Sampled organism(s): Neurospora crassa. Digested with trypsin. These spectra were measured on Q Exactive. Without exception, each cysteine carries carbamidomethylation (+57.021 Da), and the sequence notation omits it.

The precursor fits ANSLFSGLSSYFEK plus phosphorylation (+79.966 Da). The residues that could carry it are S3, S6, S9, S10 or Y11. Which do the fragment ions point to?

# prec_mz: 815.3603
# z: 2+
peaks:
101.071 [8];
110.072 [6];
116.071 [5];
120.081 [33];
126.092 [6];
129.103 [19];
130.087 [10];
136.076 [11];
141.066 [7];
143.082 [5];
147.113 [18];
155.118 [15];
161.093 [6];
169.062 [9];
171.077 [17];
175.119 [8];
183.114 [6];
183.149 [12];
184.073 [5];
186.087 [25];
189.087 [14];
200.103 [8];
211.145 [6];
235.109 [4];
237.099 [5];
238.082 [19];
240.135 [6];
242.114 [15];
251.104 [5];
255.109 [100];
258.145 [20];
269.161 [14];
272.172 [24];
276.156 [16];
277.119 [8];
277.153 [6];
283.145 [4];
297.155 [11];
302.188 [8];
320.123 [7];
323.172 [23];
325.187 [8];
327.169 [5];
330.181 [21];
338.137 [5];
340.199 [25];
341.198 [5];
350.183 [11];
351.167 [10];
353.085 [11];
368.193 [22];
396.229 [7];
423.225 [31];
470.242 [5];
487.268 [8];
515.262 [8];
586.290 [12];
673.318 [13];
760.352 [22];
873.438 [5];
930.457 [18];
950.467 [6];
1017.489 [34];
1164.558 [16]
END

The site of modification is S3; the peptide is ANS(+79.97)LFSGLSSYFEK. It is S3, and not S6, that fits b3 at 353.085, y9 at 1017.489 and y10 at 1164.558. Judged by y6 at 760.352, y8 at 930.457 and y9 at 1017.489, the fit is to S3 and not to S9. Fits S3, not S10: y6 at 760.352, y8 at 930.457 and y9 at 1017.489.

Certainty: very strong, 99%
Assigned peaks:
| m/z | ion |
|---|---|
| 255.109 | b3-H3PO4 |
| 1017.489 | y9 |
| 120.081 | immonium F |
| 423.225 | y3 |
| 186.087 | b2 |
| 368.193 | b4-H3PO4 |
| 760.352 | y6 |
| 258.145 | y2-H2O |
| 129.103 | y1-H2O |
| 147.113 | y1 |
| 930.457 | y8 |
| 1164.558 | y10 |
| 276.156 | y2 |
| 673.318 | y5 |
| 586.290 | y4 |
| 136.076 | immonium Y |
| 353.085 | b3 |
| 130.087 | y1-NH3 |
| 169.062 | b2-NH3 |
| 515.262 | b5-H3PO4 |
| 277.119 | internal-FE |
| 320.123 | internal-SSY-H2O |
| 338.137 | internal-SSY |
| 873.438 | y7 |
| 251.104 | internal-SY |
| 235.109 | internal-FS |